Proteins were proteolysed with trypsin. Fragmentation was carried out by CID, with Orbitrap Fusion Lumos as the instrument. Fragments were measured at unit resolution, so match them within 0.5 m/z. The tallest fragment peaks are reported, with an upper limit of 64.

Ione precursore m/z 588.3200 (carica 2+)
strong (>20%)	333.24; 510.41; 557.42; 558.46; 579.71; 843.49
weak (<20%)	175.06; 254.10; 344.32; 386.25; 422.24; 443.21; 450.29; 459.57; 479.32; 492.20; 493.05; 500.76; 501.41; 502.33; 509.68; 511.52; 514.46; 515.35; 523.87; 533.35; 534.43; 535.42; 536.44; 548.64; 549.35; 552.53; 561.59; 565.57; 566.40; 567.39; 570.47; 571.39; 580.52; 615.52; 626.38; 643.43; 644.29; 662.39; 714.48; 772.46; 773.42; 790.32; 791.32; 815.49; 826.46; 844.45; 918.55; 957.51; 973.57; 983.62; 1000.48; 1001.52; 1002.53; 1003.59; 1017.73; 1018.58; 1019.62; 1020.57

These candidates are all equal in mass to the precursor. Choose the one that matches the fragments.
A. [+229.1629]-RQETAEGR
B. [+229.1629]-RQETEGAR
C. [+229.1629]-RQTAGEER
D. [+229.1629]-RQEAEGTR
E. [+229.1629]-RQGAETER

Result: D, [+229.1629]-RQEAEGTR. Compare the matched b and y ions: 10 for A, 9 for B, 9 for C, 14 for D and 9 for E.

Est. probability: 99%
Fragment ions:
- y1, 175.06
- y3, 333.24
- b1, 386.25
- b2, 514.46
- y5, 533.35
- y5 M+1, 534.43
- parent-H2O++, 579.71
- b3, 643.43
- y6, 662.39
- b4, 714.48
- y7, 790.32
- y7 M+1, 791.32
- a5, 815.49
- b5-NH3, 826.46
- b5, 843.49
- b5 M+1, 844.45
- b7-H2O, 983.62
- b7, 1001.52
- b7 M+1, 1002.53